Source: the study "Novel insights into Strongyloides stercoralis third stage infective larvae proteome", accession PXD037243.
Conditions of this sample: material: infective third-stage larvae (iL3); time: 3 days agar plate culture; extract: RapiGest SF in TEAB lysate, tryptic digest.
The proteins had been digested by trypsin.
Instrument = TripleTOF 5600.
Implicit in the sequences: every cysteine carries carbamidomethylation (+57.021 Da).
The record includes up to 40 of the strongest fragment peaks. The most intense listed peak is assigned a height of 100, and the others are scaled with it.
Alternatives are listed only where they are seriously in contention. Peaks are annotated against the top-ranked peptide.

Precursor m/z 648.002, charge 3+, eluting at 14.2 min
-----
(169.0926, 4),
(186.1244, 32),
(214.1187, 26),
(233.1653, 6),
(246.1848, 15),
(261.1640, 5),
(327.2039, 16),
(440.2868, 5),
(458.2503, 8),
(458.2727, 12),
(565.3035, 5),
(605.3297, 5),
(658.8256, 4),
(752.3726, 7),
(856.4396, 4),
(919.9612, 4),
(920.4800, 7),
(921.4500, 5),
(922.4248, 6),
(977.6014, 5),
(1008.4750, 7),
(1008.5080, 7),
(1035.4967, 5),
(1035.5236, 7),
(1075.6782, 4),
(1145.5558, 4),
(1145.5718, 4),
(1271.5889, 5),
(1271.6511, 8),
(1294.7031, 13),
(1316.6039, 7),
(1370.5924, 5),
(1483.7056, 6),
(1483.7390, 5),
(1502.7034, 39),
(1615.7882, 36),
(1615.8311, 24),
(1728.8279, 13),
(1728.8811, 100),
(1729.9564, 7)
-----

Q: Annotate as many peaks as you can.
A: 246.1848: y(2) +VK | 605.3297: y(5) +FPD | 921.4500: y(8) +STQ | 1008.5080: y(9) +S | 1145.5558: y(10) +H | 1316.6039: y(12) +GN | 658.8256: y(12)^2 | 1502.7034: y(13) +W | 1615.7882: y(14) +I | 1728.8811: y(15) +I | 214.1187: b(2) +NV | 327.2039: b(3) +I | 440.2868: b(4) +I | 856.4396: y(15)-NH3^2 | 186.1244: a(2)

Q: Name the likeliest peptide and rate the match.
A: NVIIWGNHSSTQFPDVK
Confidence in the match: 99%

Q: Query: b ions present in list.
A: b2, b3 and b4.

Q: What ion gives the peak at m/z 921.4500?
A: The signal at m/z 921.4500 corresponds to y(8), namely the last 8 residues (STQFPDVK), charge 1+.